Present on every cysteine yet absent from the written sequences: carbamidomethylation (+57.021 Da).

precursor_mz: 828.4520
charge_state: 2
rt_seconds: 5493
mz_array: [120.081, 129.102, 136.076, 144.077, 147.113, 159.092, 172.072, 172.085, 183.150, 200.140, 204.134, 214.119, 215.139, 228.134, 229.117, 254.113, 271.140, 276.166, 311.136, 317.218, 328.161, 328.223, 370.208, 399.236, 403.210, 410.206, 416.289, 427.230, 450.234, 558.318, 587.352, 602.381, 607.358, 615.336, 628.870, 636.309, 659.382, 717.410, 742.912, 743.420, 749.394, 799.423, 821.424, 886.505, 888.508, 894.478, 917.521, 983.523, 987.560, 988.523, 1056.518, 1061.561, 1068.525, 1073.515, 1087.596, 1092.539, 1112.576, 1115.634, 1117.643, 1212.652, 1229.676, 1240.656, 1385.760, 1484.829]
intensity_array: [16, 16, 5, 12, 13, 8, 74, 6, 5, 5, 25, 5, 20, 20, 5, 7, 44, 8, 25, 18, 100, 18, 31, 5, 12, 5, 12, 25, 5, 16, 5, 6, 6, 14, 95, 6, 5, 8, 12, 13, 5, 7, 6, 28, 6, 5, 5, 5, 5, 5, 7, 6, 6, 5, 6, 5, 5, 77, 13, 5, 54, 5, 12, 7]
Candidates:
1) (carb)-QVGVNPTSIDSVVIGK [99%]
Modified residues: carbamylation on the N-terminus
Elemental formula: C71H122N20O25
Theoretical neutral mass: 1654.8890 Da
Mass error: +0.3 ppm
Cleavages seen: 12 of 15
Measured neutral mass: 1654.889 Da
Stretches of unproven order: P6-T7, S8-I9, S11-V12
Fragment annotation:
328.161: b_3
1115.634: y_11
172.072: b_1
1229.676: y_12
271.140: b_2
370.208: internal-VGVN
204.134: y_2
427.230: b_4
311.136: b_3-NH3
317.218: y_3
558.318: y_11²⁺
129.102: y_1-H2O
615.336: y_12²⁺
743.420: y_15²⁺+i
147.113: y_1
416.289: y_4
742.912: y_15²⁺
144.077: a_1
1385.760: y_14
717.410: y_7
1484.829: y_15
254.113: b_2-NH3
602.381: y_6
399.236: a_4
410.206: b_4-NH3
214.119: internal-VN
917.521: y_9
1212.652: y_12-NH3
229.117: internal-ID

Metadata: The sample under study is from Homo sapiens. Sample conditions: strain: U2OS; treatment: untreated; time: 0 h; extract: His10-SUMO-2 conjugate purification (denaturing). Protein digestion was performed with trypsin. Ion dissociation was performed by HCD.